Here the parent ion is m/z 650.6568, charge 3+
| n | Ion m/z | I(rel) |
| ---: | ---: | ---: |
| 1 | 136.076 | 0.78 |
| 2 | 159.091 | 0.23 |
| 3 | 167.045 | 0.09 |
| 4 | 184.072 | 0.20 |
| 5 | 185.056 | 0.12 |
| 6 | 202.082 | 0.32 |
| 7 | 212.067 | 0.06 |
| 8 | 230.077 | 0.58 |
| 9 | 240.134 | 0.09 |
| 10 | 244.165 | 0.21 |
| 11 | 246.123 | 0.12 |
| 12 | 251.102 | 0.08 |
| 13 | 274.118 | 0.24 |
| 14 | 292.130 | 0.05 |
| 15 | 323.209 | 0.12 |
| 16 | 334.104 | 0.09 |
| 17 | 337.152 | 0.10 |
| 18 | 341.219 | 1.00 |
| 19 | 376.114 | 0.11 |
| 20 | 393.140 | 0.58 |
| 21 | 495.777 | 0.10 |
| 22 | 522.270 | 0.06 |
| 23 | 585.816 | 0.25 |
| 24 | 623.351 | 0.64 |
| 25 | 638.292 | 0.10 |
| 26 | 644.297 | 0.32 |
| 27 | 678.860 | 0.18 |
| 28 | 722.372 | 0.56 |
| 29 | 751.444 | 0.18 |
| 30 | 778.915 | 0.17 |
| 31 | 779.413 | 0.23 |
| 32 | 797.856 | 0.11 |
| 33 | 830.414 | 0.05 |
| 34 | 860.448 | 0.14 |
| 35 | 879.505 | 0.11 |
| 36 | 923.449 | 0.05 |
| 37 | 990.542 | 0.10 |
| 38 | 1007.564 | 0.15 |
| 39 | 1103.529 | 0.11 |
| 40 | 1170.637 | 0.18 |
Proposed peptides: {"DDYLSWYQQKPGQPPK": "fairly confident"}
PTMs: none | Backbone bonds with an ion: 11 of 15 | Specificity: one end was not made by the enzyme | Order not shown by the fragments: P11-Q13, P15-K16
Fragment matches: y3 341.22, imm. Y 136.08, y6 623.35, y12²⁺ 722.37, y10²⁺ 585.82, internal SW 274.12, imm. W 159.09, y13²⁺ M+1 779.41, y2 244.17, y10 1170.64, y11²⁺ 678.86, y7 751.44, y13²⁺ 778.92, y9 1007.56, y14²⁺ 860.45, internal SW-CO 246.12, y3-H2O 323.21, b3-H2O 376.11, y8 879.51, y9-NH3 990.54, y9-NH3²⁺ 495.78, internal YQ 292.13

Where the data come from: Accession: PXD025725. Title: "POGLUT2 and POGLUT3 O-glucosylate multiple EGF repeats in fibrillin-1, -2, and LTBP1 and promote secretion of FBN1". The sample originates from Homo sapiens. The protease here was trypsin. Instrument: Q Exactive (fragmentation by HCD).